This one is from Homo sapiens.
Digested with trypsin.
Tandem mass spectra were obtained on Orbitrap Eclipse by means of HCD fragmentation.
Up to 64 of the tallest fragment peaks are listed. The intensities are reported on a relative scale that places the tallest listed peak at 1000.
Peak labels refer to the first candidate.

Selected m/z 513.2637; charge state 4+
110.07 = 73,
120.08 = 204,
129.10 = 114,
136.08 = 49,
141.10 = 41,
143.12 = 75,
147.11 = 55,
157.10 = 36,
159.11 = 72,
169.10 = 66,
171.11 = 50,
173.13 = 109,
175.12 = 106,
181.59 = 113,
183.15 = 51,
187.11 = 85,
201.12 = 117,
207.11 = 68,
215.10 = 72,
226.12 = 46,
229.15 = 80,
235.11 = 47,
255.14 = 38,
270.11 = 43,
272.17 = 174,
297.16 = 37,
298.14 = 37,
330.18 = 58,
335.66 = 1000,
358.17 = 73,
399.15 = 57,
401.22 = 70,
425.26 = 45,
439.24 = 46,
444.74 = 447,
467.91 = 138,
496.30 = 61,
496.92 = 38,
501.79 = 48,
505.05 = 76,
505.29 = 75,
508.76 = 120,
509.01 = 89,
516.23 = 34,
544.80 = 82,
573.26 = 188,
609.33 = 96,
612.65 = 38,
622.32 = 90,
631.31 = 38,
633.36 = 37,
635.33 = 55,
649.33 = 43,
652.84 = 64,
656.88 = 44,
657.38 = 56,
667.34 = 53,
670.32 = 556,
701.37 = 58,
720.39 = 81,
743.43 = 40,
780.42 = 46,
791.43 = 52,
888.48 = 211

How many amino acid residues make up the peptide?
The peptide is 19 residues long.

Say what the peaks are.
ion	m/z
y1	175.12
y3	425.26
y4	496.30
y5	633.36
y6	720.39
y7	791.43
y8	888.48
y8²⁺	444.74
y10²⁺	544.80
y11²⁺	609.33
y12²⁺	652.84
y13²⁺	701.37
y13³⁺	467.91
y14³⁺	496.92
y17³⁺	612.65
b2	215.10
b6	649.33
b6-H2O	631.31
a2	187.11
precursor-H2O⁴⁺	508.76
precursor-NH3⁴⁺	509.01
immonium H	110.07
immonium F	120.08

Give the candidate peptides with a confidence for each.
VDLSFSPSQ[+0.9840]SLPASHAHLR [secure, 98%]

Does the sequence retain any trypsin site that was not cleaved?
Missed sites: 0.

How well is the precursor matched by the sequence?
Against the calculated m/z of 513.2643, the error is -1.1 ppm.